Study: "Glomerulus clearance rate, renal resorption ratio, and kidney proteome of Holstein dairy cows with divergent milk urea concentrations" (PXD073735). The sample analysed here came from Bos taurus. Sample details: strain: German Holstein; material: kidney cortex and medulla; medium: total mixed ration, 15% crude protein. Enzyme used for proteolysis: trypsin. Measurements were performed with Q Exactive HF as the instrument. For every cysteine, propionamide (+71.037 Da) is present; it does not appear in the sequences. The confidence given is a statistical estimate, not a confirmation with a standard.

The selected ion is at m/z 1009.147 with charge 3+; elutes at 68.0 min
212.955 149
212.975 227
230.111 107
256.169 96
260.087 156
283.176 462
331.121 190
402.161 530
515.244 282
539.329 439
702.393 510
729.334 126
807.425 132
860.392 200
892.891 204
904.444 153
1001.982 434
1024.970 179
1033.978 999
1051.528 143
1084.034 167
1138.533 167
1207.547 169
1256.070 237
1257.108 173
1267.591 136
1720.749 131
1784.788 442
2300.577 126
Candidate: SGDAAIVDMVPGKPM(+15.99)CVESFSDYPPLGR [probable]
Chemical formula: C131H205N33O43S3 | Bonds covered: 14 of 27
Identified fragments: 260.09 = b3, 283.18 = internal PGK, 331.12 = b4, 402.16 = b5, 515.24 = b6, 539.33 = y5, 702.39 = y6, 729.33 = b8, 860.39 = b9, 892.89 = y15++, 904.44 = y8, 1001.98 = y18-CH4SO++, 1024.97 = y18-H2O++, 1033.98 = y18++, 1051.53 = y9, 1138.53 = y10, 1256.07 = y22++, 1267.59 = y11, 1784.79 = y15